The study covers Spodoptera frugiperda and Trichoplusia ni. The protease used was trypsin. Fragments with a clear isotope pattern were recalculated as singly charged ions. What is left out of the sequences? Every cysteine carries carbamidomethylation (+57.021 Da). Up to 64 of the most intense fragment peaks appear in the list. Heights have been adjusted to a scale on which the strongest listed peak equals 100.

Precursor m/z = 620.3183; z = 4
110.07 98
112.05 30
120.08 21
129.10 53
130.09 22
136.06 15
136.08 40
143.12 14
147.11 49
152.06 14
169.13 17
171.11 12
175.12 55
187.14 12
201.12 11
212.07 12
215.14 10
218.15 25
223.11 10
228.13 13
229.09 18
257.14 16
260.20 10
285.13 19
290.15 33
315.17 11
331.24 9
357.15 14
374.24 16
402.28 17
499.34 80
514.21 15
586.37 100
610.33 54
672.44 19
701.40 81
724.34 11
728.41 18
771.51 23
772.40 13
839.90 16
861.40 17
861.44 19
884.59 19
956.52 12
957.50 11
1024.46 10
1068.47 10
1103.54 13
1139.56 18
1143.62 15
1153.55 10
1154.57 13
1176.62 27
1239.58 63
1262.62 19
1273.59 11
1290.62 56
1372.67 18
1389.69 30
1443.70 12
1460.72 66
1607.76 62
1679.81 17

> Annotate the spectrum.
586.37 y5; 110.07 H immonium; 701.40 y6; 499.34 y4; 1460.72 b13; 1607.76 b14; 1290.62 b11; 175.12 y1; 610.33 b5; 1389.69 b12; 1262.62 a11; 1372.67 b12-NH3; 402.28 y3; 839.90 b15^2; 143.12 VA-CO internal; 228.13 LN internal; 1443.70 b13-NH3; 171.11 VA internal; 315.17 VNT internal; 1273.59 b11-NH3; 1153.55 b10

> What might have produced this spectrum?
RPLNEVNTNDHVAM(ox)AVDSPVKR - 0.99

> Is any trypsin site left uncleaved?
No cut occurred after K21, so the count is 1.

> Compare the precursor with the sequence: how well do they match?
With a calculated m/z of 620.3184, the error comes to -0.2 ppm.

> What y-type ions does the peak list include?
y1, y3, y4, y5 and y6.